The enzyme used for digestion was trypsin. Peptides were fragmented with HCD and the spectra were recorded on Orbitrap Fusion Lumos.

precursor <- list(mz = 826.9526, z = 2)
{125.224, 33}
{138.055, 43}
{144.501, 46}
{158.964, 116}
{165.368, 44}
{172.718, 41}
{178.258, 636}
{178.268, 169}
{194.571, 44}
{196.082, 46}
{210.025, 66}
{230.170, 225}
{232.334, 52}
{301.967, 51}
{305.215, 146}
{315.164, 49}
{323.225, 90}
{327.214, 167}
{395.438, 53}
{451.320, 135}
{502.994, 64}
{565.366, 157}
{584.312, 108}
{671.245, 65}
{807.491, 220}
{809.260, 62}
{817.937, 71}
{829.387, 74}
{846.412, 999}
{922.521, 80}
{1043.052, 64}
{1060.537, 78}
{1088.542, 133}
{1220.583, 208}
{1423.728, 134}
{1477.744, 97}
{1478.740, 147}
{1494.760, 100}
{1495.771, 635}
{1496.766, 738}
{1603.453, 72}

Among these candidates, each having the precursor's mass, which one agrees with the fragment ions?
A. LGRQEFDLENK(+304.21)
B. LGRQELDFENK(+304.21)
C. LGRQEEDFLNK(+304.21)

Option A.

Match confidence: 0.99
Interpreted peaks:
y1	451.320
y2	565.366
y4	807.491
y5	922.521
b3	327.214
b5	584.312
b7	846.412
b9	1088.542
b7-NH3	829.387
a9	1060.537
p-H2O^2	817.937
cleaved tag	305.215